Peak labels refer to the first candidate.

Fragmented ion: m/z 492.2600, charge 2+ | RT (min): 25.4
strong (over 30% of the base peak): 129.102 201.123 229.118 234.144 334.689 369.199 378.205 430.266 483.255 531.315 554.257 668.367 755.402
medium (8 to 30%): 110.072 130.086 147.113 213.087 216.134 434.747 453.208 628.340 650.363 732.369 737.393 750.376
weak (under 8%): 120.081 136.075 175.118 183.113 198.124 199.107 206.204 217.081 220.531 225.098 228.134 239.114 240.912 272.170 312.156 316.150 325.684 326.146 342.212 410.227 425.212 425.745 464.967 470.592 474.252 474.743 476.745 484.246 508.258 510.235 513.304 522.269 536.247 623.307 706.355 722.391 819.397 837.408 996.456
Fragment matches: 147.11 is y1 +K, 234.14 is y2 +S, 430.27 is y4 +PV, 531.32 is y5 +T, 668.37 is y6 +H, 334.69 is y6^2, 755.40 is y7 +S, 378.21 is y7^2, 434.75 is y8^2 +L, 229.12 is b2 +N[Deamidated]L, 316.15 is b3 +S, 453.21 is b4 +H, 554.26 is b5 +T, 750.38 is b7 +PV, 837.41 is b8 +S, 129.10 is y1-H2O, 130.09 is y1-NH3, 216.13 is y2-H2O, 513.30 is y5-H2O, 650.36 is y6-H2O, 325.68 is y6-H2O^2, 737.39 is y7-H2O, 369.20 is y7-H2O^2, 425.75 is y8-H2O^2, 536.25 is b5-H2O, 732.37 is b7-H2O, 819.40 is b8-H2O, 201.12 is a2, 425.21 is a4, 483.26 is prec-H2O^2, 199.11 is int(TP), 225.10 is int(SH), 239.11 is int(HT), 326.15 is int(SHT), 110.07 is imm(H)
Best candidate: N[Deamidated]LSHTPVSK
Confidence: 0.99
Next best: none in contention
Chemical formula: C42H70N12O15
Error: -3.0 ppm
Protein match: Carbohydrate sulfotransferase 10 (CHST10, O43529)
Position in protein: 99-107

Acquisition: organism=Homo sapiens. The digestion used trypsin. Fragmentation by HCD.